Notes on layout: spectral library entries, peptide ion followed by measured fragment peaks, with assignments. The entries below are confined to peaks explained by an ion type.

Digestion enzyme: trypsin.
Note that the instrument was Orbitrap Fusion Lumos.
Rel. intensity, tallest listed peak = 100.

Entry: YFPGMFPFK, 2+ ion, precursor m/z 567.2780
120.081 26 <imm. F>; 129.102 5 <y1-H2O>; 130.086 3 <y1-NH3>; 136.076 47 <imm. Y>; 147.113 8 <y1>; 155.081 6 <PG internal>; 217.132 3 <FP-CO internal>; 245.128 6 <FP internal>; 283.144 61 <a2>; 286.122 10 <PGM internal>;
294.180 5 <y2>; 311.139 7 <b2>; 373.223 2 <y3-H2O>; 391.234 42 <y3>; 433.190 11 <FPGM internal>; 520.290 1 <y4-H2O>; 530.242 6 <PGMFP internal>; 538.303 12 <y4>; 669.341 5 <y5>; 677.310 5 <PGMFPF internal>;
726.363 28 <y6>; 823.416 100 <y7>; 970.489 3 <y8>
Match probability: 99%